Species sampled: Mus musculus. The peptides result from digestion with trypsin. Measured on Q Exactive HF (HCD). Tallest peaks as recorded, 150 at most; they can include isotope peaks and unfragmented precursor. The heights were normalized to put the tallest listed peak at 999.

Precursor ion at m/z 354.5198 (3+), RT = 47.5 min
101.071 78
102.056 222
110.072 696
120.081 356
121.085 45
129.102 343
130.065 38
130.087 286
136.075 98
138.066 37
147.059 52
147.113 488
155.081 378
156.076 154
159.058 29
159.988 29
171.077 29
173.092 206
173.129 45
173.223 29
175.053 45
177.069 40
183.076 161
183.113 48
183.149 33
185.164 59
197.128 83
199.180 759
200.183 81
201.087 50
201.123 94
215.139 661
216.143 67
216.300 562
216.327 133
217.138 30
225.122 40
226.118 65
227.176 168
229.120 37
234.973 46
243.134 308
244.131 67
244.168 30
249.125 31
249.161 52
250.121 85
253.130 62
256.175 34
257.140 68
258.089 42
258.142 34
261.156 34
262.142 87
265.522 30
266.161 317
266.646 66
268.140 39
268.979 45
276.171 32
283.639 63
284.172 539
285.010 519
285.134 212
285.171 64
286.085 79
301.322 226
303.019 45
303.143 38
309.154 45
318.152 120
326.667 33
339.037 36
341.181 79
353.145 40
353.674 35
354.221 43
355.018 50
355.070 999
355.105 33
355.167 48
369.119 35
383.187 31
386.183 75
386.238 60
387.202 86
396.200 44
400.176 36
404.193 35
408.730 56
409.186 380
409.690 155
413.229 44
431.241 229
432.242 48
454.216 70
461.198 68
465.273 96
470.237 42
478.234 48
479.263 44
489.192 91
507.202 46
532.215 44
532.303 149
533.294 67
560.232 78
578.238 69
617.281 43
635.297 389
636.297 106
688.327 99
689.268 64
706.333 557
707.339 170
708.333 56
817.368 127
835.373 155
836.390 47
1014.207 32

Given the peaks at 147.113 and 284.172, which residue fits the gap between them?
The separation is 137.059, consistent with histidine (H) at residue mass 137.059.

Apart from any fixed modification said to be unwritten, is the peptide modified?
No reportable modification.

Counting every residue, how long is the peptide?
Residues: 9.

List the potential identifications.
LLEACTFHK
Match confidence: 99%

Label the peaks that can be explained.
* 102.056 = imm(E)
* 110.072 = imm(H)
* 120.081 = imm(F)
* 121.085 = imm(F) isotope
* 129.102 = y_1-18
* 130.087 = y_1-17
* 147.113 = y_1
* 199.180 = a_2
* 200.183 = a_2 isotope
* 227.176 = b_2
* 266.161 = y_2-18
* 266.646 = y_4^2+
* 284.172 = y_2
* 318.152 = y_5^2+
* 386.183 = internal TFH
* 409.186 = y_7-18^2+
* 409.690 = y_7-18^2+ isotope
* 413.229 = y_3-18
* 431.241 = y_3
* 432.242 = y_3 isotope
* 489.192 = internal CTFH
* 617.281 = y_5-18
* 635.297 = y_5
* 636.297 = y_5 isotope
* 688.327 = y_6-18
* 706.333 = y_6
* 707.339 = y_6 isotope
* 817.368 = y_7-18
* 835.373 = y_7

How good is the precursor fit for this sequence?
Theory gives m/z 354.5198; the error is then 0.0 ppm.

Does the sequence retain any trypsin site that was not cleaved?
Missed sites: 0.

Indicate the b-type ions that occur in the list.
b2.